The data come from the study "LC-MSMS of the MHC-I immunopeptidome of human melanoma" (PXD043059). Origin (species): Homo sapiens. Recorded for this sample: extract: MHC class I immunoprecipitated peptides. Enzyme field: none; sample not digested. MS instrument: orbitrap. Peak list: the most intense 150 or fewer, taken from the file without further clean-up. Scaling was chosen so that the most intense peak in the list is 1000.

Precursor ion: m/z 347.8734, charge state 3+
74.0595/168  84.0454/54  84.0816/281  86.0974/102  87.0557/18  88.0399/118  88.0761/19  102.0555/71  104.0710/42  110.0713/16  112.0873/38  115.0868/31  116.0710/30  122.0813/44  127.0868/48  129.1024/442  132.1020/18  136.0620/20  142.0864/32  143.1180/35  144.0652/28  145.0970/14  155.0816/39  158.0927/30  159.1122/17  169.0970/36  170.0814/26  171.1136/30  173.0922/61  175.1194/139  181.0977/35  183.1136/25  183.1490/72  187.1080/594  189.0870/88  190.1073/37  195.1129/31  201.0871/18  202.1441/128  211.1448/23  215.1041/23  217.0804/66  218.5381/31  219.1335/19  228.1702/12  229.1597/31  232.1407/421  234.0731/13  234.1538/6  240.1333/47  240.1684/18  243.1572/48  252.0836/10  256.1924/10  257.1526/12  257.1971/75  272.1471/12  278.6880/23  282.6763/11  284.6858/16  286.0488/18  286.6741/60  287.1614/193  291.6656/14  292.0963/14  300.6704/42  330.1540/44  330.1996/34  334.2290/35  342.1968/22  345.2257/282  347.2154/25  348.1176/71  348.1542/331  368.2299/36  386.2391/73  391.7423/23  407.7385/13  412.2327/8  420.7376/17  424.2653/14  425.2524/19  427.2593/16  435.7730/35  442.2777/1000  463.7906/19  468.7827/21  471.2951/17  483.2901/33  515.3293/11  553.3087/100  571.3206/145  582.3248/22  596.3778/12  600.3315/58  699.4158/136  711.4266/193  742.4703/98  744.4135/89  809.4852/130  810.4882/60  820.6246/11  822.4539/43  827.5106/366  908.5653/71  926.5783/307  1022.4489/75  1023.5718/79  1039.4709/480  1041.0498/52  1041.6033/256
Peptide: DVKKEPLGR [firm]
Formula: C45H80N14O14
Organism: Homo sapiens
Precursor neutral mass: 1040.598 Da
Fragment ions: 175.1194 y1, 232.1407 y2, 345.2257 y3, 442.2777 y4, 571.3206 y5, 699.4158 y6, 827.5106 y7, 926.5783 y8, 463.7906 y8++, 215.1041 b2, 471.2951 b4, 600.3315 b5, 300.6704 b5++, 158.0927 y1-NH3, 424.2653 y4-H2O, 425.2524 y4-NH3, 553.3087 y5-H2O, 908.5653 y8-H2O, 582.3248 b5-H2O, 291.6656 b5-H2O++, 88.0399 a1, 187.1080 a2, 342.1968 p-NH3+++, 1041.6033 p, 143.1180 int(LG-CO), 171.1136 int(LG), 183.1490 int(PL-CO), 211.1448 int(PL), 228.1702 int(VK), 257.1971 int(KK), 368.2299 int(KKE-H2O), 386.2391 int(KKE), 483.2901 int(KKEP), 84.0454 imm. E-H2O, 84.0816 imm. K-NH3, 86.0974 imm. L/I, 102.0555 imm. E, 112.0873 imm. R-NH3